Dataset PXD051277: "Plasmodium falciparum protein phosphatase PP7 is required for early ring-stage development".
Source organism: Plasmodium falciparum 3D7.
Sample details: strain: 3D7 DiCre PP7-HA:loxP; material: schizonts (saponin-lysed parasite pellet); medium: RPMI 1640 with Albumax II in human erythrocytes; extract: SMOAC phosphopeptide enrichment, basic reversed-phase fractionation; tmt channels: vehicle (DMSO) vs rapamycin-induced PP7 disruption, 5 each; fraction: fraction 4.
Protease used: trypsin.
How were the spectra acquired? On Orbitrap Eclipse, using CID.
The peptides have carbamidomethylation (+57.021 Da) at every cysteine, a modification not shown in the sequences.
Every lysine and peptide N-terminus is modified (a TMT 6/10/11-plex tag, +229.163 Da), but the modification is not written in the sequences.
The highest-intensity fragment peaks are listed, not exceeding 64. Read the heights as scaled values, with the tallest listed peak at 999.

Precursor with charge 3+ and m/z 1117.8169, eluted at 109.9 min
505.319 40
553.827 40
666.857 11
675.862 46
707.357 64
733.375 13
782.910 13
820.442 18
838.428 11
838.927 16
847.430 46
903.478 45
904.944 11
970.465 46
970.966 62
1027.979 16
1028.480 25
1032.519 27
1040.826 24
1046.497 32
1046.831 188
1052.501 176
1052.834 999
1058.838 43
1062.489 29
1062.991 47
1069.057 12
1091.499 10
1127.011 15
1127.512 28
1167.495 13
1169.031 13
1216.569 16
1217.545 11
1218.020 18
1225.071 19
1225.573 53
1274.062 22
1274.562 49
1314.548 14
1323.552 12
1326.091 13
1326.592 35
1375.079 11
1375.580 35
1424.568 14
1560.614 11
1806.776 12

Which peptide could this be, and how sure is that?
FNTDLT(ph)ES(ph)DMDEVDEDEKDEK - very strong, 99%

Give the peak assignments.
505.319 y2
553.827 y5++
675.862 y7++
733.375 y8++
782.910 y9++
847.430 y10++
904.944 y11++
970.465 y12++
1027.979 y13++
707.357 b4
820.442 b5
666.857 y7-H2O++
838.428 y10-H2O++
1062.489 y14-H3PO4++
1127.011 y15-H3PO4++
1167.495 y15-NH3++
1274.062 y17-H3PO4++
903.478 b6-H3PO4
1032.519 b7-H3PO4
1314.548 b9-H3PO4
1560.614 b11-H3PO4
1375.079 b19-H3PO4++
838.927 y10-H2O++ 13C
970.966 y12++ 13C
1028.480 y13++ 13C
1062.991 y14-H3PO4++ 13C
1127.512 y15-H3PO4++ 13C
1274.562 y17-H3PO4++ 13C
1375.580 b19-H3PO4++ 13C

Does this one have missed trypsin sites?
No cut occurred after K18, so the count is 1.

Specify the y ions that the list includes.
y2, y5, y7, y8, y9, y10, y11, y12 and y13.